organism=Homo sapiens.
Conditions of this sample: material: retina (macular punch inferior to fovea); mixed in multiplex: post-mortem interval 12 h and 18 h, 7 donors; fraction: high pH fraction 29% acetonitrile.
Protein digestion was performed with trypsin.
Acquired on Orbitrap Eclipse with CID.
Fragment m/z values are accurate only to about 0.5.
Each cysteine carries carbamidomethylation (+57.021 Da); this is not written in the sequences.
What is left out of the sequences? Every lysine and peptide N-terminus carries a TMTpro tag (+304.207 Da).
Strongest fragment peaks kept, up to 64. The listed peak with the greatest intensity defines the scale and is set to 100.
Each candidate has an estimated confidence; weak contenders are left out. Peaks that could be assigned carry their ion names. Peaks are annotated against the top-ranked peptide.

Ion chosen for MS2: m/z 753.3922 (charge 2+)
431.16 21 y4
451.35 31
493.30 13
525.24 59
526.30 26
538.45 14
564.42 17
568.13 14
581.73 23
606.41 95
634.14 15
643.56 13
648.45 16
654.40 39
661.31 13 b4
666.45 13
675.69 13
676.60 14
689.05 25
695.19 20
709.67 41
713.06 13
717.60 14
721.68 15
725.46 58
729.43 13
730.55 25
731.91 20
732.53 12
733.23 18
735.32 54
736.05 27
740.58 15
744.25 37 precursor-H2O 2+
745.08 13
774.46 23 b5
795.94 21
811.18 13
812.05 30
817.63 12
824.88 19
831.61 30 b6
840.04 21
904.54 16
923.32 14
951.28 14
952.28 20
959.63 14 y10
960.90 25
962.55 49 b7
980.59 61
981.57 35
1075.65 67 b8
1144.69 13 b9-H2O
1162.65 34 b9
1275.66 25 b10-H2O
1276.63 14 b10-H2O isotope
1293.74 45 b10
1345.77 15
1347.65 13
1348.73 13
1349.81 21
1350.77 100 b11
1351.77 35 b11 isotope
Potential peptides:
1) ELGGLGMLSMGH [very strong, 99%]
Mods: only the fixed ones | Chemical formula: C58[13C]7H109N15[15N]2O19S2 | Mass error: -0.3 ppm | Intensity explained: 31% | Bond coverage: 9 of 11 | From protein: Pre-mRNA-processing-splicing factor 8 (PRPF8, Q6P2Q9) | Protein positions: 1321-1332 | Measured neutral mass: 1504.770 Da | Stretches of unproven order: E1-L2